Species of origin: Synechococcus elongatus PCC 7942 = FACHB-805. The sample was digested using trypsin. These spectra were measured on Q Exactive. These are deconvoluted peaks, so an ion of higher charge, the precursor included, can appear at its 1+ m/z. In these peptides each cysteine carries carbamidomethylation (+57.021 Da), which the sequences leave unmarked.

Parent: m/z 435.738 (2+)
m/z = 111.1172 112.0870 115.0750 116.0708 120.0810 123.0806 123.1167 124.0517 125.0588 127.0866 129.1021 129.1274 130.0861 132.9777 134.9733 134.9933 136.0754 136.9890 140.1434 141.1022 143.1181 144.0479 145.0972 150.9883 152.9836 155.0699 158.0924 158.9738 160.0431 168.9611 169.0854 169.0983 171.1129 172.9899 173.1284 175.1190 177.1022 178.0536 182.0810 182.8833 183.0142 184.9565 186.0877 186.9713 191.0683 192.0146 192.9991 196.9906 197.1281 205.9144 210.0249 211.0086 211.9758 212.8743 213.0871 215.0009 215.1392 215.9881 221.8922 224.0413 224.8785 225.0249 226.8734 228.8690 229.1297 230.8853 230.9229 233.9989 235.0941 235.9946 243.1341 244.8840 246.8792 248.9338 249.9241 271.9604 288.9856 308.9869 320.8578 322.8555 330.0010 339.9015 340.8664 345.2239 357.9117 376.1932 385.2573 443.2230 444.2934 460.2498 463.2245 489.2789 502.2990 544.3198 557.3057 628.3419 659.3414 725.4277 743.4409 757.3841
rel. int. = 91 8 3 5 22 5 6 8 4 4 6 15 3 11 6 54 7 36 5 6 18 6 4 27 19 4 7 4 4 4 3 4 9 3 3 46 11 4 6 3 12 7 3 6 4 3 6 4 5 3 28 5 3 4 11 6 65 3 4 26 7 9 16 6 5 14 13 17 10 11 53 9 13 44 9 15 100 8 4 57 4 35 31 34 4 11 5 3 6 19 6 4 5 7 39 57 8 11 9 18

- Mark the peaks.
  - y1 +R, 175.1190
- y3 +VA, 345.2239
- y4 +D, 460.2498
- y5 +P, 557.3057
- y6 +A, 628.3419
- y7 +E, 757.3841
- b2 +LE, 243.1341
- y1-NH3, 158.0924
- y2-NH3, 229.1297
- y4-NH3, 443.2230
- a2, 215.1392
- imm R-NH3, 112.0870

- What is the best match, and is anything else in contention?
  LEAPDVAR
Certainty: secure

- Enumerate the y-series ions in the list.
  y1, y3, y4, y5, y6 and y7.